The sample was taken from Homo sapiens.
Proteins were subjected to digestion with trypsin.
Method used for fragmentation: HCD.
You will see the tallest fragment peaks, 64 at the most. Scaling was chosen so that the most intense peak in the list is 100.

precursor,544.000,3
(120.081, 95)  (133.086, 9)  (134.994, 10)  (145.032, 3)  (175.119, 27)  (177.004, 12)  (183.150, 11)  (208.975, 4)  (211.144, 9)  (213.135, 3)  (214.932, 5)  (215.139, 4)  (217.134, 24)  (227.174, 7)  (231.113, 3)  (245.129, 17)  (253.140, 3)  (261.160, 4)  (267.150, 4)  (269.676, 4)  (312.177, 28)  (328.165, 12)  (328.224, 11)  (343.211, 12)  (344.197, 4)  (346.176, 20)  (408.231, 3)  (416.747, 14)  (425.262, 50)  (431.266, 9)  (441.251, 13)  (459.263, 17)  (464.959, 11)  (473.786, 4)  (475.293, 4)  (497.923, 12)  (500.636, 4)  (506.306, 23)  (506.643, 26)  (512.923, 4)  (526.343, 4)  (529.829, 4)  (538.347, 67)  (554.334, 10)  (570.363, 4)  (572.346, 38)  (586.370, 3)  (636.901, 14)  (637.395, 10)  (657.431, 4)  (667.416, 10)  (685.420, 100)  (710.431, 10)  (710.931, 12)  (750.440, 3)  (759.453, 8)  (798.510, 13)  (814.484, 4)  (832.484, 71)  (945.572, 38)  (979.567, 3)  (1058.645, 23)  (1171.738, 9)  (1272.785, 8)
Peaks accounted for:
175.119 → y1 +R
312.177 → y2 +H
425.262 → y3 +L
213.135 → y3(2+)
538.347 → y4 +L
269.676 → y4(2+)
343.211 → y5(2+) +F
832.484 → y6 +F
416.747 → y6(2+)
1058.645 → y8 +LL
529.829 → y8(2+)
1171.738 → y9 +I
586.370 → y9(2+)
1272.785 → y10 +T
636.901 → y10(2+)
710.431 → y11(2+) +F
506.306 → y12(3+) +P
211.144 → b2 +LP
459.263 → b4 +FT
572.346 → b5 +I
685.420 → b6 +L
798.510 → b7 +L
945.572 → b8 +F
408.231 → y3-NH3
261.160 → y4-NH3(2+)
750.440 → y12-NH3(2+)
441.251 → b4-H2O
554.334 → b5-H2O
667.416 → b6-H2O
183.150 → a2
431.266 → a4
657.431 → a6
215.139 → internal TI
217.134 → internal PF-CO
227.174 → internal IL
245.129 → internal PF
328.165 → internal PFT-H2O
328.224 → internal TIL
346.176 → internal PFT
475.293 → internal FTIL
120.081 → immonium F
506.643 → y12(3+) 13C
710.931 → y11(2+) 13C
Best candidate: LPFTILLFFLLHR
Confidence: about even
Alternative assignments: IPFTILLFFLLHR, about even